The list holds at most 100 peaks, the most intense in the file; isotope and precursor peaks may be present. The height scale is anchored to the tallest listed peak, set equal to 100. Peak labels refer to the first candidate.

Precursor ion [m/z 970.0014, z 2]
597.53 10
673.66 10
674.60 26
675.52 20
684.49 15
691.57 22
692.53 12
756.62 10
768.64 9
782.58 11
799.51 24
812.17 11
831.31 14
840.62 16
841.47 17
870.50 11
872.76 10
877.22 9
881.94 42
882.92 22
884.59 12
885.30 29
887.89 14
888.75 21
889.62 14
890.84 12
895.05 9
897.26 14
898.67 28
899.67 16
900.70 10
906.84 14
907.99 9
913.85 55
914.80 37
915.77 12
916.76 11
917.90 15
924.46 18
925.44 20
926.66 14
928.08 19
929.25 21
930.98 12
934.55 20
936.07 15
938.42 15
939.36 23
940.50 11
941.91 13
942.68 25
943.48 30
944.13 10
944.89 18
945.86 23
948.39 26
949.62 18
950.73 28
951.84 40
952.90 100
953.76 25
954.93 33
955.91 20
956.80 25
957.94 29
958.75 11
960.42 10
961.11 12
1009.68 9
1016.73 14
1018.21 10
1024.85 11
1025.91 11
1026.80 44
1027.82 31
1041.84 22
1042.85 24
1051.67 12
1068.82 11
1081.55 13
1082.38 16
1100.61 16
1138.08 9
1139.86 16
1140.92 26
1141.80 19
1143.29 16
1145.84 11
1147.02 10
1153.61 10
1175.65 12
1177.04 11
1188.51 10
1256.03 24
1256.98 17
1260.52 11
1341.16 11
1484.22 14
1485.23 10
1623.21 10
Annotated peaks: 913.85: y9, 1041.84: y10, 1140.92: y11, 1256.03: y12, 1484.22: y14, 941.91: y17^2+, 684.49: b6, 799.51: b7, 898.67: b8, 1026.80: b9, 782.58: b7-17, 1009.68: b9-17, 899.67: b8 M+1, 914.80: y9 M+1, 1027.82: b9 M+1, 1141.80: y11 M+1, 1256.98: y12 M+1, 1485.23: y14 M+1
Best candidate: GNHFDLDVQPADTVIAVK
How sure: very high, 99%
Modified residues: none | Molecular formula: C86H135N23O28 | Calculated mass: 1937.9847 Da | Bonds covered: 6 of 17 | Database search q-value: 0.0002 | Precursor neutral mass: 1937.988 Da | Residues whose order the peaks leave open: N2-F4, D5-L6, P10-K18

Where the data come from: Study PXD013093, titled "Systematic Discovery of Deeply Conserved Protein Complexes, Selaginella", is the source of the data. organism=Selaginella moellendorffii. Proteolytic enzyme: trypsin. The instrument was Orbitrap Fusion Lumos. Low-resolution MS/MS; allow 0.5 m/z on fragment masses.